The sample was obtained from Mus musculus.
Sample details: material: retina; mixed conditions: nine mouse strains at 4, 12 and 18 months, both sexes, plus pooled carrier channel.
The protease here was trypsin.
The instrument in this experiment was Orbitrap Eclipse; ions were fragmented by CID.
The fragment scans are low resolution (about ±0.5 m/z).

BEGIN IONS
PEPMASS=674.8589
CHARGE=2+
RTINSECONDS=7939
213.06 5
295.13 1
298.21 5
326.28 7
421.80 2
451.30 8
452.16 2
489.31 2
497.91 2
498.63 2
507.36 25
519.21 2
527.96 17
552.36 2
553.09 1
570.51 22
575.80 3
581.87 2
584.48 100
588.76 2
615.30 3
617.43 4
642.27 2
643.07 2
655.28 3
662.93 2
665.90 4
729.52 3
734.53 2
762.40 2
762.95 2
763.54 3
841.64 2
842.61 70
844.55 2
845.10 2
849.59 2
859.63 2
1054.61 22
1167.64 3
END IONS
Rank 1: (tmtpro)-YFNLPDIY
How sure: secure
Modified residues: a TMTpro tag on the N-terminus
Formula: C60[13C]7H94N10[15N]2O17
Error: -0.2 ppm
Backbone bonds with an ion: 5 of 7
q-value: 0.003
Protein match: Oxysterol-binding protein-related protein 1 (Osbpl1a, Q91XL9)
Neutral mass: 1347.703 Da
Specificity: one end was not made by the enzyme
Order not fixed by the main ion series: Y1-F2, P5-D6
Fragment matches: 507.36: y4 | 734.53: y6 | 615.30: b2 | 729.52: b3 | 842.61: b4 | 1054.61: b6 | 1167.64: b7 | 489.31: y4-H2O | 665.90: p-H2O 2+